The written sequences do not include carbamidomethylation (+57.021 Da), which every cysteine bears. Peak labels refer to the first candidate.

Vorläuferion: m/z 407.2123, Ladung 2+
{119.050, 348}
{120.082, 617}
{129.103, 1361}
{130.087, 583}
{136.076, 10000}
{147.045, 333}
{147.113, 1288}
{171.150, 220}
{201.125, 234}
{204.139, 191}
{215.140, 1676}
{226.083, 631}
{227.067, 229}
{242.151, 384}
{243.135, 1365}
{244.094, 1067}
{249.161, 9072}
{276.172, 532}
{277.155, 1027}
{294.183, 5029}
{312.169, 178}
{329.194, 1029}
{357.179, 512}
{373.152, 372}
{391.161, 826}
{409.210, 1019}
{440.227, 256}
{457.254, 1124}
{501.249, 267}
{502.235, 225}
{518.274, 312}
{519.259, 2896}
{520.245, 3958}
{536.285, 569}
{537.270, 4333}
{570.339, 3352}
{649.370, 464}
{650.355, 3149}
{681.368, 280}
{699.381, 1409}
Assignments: 147.113 = y1 | 294.183 = y2 | 409.210 = y3 | 537.270 = y4 | 650.355 = y5 | 277.155 = b2 | 520.245 = b4 | 129.103 = y1-H2O | 130.087 = y1-NH3 | 276.172 = y2-H2O | 519.259 = y4-H2O | 502.235 = b4-H2O | 249.161 = a2 | 242.151 = int. IQ | 244.094 = int. QN[Deamidated] | 357.179 = int. IQN[Deamidated] | 391.161 = int. QN[Deamidated]F | 120.082 = imm F | 136.076 = imm Y
Proposed peptide: YIQN[Deamidated]FK
P(correct): 0.95
Modified residues: deamidation on N4
Error: +3.9 ppm
Intensity explained: 76%
Cleavages seen: 5 of 5
Precursor neutral mass: 812.410 Da

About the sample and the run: Sample: Homo sapiens. Fragmentation method: HCD.